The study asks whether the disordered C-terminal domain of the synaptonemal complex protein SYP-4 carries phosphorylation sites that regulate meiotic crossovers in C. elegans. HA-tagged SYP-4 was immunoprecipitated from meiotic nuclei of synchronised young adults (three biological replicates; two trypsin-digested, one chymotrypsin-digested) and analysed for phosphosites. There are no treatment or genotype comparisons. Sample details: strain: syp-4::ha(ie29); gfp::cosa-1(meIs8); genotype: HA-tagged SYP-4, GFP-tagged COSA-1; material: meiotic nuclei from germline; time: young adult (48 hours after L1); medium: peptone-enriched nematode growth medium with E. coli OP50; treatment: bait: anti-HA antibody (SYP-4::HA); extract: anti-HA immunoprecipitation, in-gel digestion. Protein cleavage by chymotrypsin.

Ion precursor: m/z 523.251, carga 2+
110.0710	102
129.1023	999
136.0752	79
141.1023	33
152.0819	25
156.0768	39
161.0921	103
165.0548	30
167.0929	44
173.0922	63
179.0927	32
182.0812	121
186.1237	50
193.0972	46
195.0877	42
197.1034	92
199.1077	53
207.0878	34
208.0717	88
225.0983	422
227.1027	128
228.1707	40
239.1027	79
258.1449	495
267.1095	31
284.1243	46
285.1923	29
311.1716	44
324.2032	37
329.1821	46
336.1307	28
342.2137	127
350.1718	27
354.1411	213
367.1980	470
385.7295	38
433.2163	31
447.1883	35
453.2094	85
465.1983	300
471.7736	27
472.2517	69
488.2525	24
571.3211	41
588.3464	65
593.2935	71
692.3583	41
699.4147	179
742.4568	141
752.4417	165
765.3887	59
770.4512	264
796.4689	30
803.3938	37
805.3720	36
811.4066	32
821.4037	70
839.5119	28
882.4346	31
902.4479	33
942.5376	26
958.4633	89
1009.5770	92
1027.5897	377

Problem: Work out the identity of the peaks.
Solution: b2 (225.10); y4 (465.20); b3 (354.14); y1 (182.08); H immonium (110.07); a2 (197.10); y8 (958.46); b4 (453.21); y2 (239.10); Y immonium (136.08); y5 (593.29); y7 (821.40); internal-PEG (284.12); y6 (692.36); y7-H2O (803.39); y4-H2O (447.19); b2-H2O (207.09); b3-H2O (336.13)

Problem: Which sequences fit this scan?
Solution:
1. SHEVKPEGY 99%

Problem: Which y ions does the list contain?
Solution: y1, y2, y4, y5, y6, y7 and y8.